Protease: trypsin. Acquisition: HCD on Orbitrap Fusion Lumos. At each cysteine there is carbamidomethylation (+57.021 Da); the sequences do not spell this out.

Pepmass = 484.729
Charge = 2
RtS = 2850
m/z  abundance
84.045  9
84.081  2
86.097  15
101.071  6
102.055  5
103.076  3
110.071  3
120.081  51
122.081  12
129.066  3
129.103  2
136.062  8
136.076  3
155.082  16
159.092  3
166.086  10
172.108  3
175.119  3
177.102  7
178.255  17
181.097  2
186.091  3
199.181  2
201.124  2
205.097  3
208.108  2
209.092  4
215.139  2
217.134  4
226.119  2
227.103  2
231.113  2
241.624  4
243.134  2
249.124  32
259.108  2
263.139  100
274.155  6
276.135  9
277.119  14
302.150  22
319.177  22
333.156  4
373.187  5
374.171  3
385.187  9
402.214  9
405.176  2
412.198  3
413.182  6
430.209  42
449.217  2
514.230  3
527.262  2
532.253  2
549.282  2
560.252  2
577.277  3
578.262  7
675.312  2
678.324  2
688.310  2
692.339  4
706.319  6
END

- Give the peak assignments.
  y1 +F (166.086), y2 +P (263.139), y6 (692.339), b2 +FE (277.119), b3 +P (374.171), b5 +GF (578.262), b6 +Q (706.319), y3-H2O (373.187), y6-NH3 (675.312), b2-H2O (259.108), b4-H2O (413.182), b5-H2O (560.252), b6-H2O (688.310), a2 (249.124), a6 (678.324), PG internal (155.082), GF-CO internal (177.102), GF internal (205.097), EP-H2O internal (209.092), QP internal (226.119), EP internal (227.103), FQ internal (276.135), PGF internal (302.150), GFQ internal (333.156), PGFQ internal (430.209), PGFQP internal (527.262), E-H2O immonium (84.045), Q immonium (101.071), E immonium (102.055), F immonium (120.081)

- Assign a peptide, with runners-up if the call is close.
  FEPGFQPF
Estimated confidence: very high
Runners-up: none close